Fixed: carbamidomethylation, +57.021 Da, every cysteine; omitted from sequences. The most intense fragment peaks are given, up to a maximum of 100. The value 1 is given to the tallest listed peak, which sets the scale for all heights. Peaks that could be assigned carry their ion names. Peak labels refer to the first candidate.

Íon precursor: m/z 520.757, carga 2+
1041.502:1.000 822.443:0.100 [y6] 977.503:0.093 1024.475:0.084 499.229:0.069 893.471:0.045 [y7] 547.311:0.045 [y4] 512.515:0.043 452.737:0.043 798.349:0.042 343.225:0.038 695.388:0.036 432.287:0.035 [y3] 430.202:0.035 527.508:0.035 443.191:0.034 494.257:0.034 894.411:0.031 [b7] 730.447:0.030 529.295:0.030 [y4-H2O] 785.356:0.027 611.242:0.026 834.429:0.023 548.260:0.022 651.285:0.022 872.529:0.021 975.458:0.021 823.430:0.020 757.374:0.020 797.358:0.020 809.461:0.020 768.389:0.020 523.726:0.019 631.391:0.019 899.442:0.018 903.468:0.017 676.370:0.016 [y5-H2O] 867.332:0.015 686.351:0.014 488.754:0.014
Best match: M[+15.9949]AQFDAK[+86.0368]K
Match probability: 0.35
Measured neutral mass: 1039.499 Da

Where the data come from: The sample under study is from Mus musculus. Recorded for this sample: material: kidney. The proteins underwent trypsin digestion. Spectra from timsTOF Pro. Where isotope peaks gave a fragment's charge, it was converted to its singly charged m/z.